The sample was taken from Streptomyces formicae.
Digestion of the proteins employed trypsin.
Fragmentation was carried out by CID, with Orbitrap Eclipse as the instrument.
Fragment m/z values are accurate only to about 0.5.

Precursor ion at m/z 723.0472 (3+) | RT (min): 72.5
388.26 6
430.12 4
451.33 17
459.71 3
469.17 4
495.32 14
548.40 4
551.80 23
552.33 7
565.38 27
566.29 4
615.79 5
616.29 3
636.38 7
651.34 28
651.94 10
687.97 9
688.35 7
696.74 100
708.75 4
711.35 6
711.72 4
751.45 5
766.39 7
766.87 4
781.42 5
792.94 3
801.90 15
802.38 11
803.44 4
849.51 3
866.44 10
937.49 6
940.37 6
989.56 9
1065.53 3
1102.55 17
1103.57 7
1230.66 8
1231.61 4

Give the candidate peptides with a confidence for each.
[TMTpro]-PSWQDALQADDANK[TMTpro], 0.99

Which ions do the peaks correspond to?
y1 = 451.33; y2 = 565.38; y3 = 636.38; y4 = 751.45; y5 = 866.44; y6 = 937.49; y6++ = 469.17; y7 = 1065.53; b6 = 989.56; b6++ = 495.32; b7 = 1102.55; b7++ = 551.80; b8 = 1230.66; b8++ = 615.79; b9++ = 651.34; b11++ = 766.39; b12++ = 801.90; y2-NH3 = 548.40; y5-NH3 = 849.51; b12-H2O++ = 792.94; y2 13C = 566.29; b7 13C = 1103.57; b8 13C = 1231.61

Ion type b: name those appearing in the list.
b6, b7, b8, b9, b11 and b12.

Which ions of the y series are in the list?
y1, y2, y3, y4, y5, y6 and y7.

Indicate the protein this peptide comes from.
Phosphoribosylformylglycinamidine synthase subunit PurL (purL, A0A291QBA2), residues 393 to 406.

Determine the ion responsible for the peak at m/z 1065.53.
m/z 1065.53 = y7; the last 7 residues (QADDANK), charge 1+.